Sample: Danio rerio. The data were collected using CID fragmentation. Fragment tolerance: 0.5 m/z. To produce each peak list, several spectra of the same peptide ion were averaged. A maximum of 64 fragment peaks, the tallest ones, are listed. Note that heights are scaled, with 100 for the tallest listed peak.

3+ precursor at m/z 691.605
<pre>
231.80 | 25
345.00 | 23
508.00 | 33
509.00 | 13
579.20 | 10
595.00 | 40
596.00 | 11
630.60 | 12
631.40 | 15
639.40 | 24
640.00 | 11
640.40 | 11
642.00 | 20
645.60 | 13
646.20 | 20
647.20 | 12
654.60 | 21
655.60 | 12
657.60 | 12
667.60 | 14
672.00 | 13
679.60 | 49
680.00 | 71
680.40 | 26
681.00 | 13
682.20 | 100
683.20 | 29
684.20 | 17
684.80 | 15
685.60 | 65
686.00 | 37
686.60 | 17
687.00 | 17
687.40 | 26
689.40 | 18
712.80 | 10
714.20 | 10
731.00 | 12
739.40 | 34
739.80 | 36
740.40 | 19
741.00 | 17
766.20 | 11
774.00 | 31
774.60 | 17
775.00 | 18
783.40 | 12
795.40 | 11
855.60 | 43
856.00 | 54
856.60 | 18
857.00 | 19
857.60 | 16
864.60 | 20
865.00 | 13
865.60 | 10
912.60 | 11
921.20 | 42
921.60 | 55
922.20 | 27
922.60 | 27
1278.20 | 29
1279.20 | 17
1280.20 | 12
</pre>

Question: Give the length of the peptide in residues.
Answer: 17 residues long.

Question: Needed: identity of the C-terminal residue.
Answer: Arginine (R).

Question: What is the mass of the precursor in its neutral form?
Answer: Applying (m/z − 1.00728) × 3 yields 2071.793 Da.

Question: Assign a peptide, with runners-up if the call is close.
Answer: {"NYEC[+57.0215]M[+15.9949]SDC[+57.0215]SDISSYLGR": "99%"}

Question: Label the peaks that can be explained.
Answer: 231.80 y2; 345.00 y3; 508.00 y4; 509.00 y4 iso1; 579.20 y10++; 595.00 y5; 596.00 y5 iso1; 630.60 b10-H2O++; 639.40 b10++; 680.00 y12++; 682.20 y6; 683.20 y6 iso1; 685.60 precursor-H2O+++; 714.20 b5; 739.80 b12++; 774.00 b13-H2O++; 783.40 b13++; 795.40 y7; 855.60 b14-H2O++; 864.60 b14++; 921.60 b15++; 1278.20 b10; 1279.20 b10 iso1

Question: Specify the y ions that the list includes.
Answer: y2, y3, y4, y5, y6, y7, y10 and y12.

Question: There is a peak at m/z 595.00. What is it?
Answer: That peak, m/z 595.00, is y5: the last 5 residues (SYLGR), charge 1+.

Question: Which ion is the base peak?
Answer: m/z: 682.20 | Ion: y6 | Description: the last 6 residues (SSYLGR), charge 1+

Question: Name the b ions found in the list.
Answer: b5, b10, b12, b13, b14 and b15.